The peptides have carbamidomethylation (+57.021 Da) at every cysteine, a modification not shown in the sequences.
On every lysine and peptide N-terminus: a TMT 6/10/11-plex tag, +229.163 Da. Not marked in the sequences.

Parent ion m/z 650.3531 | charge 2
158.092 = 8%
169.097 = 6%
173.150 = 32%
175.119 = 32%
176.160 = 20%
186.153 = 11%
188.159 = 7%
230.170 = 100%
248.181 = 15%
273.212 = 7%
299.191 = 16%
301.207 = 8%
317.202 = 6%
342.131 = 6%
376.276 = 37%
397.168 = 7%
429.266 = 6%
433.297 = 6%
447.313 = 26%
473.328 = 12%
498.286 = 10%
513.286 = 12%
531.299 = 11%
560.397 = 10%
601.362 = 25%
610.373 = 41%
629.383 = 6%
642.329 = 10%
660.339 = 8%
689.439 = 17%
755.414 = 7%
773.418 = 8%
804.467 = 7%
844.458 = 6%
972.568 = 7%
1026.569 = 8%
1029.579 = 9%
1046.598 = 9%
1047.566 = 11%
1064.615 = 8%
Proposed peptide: S(+79.97)VDEIAK
Reliability: confident, 99%
Mods: phosphorylation on S1 | Error: +2.1 ppm | Share of listed intensity explained: 43% | Backbone bonds with an ion: 6 of 6 | From protein: Protein FAM83G (FAM83G, A6ND36) | Taxon: Homo sapiens | Neutral mass: 1298.692 Da | Order taken from the database: none
Matched peaks: 230.170 (whole tag) | 376.276 (y1) | 397.168 (b1) | 447.313 (y2) | 513.286 (b3-H3PO4) | 560.397 (y3) | 601.362 (prec-H3PO4++) | 642.329 (b4-H3PO4) | 689.439 (y4) | 755.414 (b5-H3PO4) | 804.467 (y5)

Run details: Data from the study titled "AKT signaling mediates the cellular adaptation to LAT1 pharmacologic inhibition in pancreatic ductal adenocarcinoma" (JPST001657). Sampled organism(s): Homo sapiens. The protease used was trypsin. These spectra were measured on Q Exactive.